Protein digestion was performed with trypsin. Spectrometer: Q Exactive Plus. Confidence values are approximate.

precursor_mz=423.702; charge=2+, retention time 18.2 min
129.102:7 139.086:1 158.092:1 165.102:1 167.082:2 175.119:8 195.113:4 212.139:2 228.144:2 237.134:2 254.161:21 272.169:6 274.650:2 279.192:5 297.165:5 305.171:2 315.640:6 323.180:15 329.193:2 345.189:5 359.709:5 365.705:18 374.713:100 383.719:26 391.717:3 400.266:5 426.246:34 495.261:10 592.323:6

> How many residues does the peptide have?
Its length is 7 residues.

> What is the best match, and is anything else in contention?
RPS(ph)PGPR
P(correct): 99%
Close rivals: none

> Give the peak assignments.
* 175.12 = y1
* 272.17 = y2
* 329.19 = y3
* 426.25 = y4
* 254.16 = b2
* 158.09 = y1-NH3
* 592.32 = y6-H3PO4
* 237.13 = b2-NH3
* 323.18 = b3-H3PO4
* 374.71 = prec-H3PO4^2+

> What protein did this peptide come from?
Katanin p60 ATPase-containing subunit A1 (KATNA1, O75449), residues 107 to 113.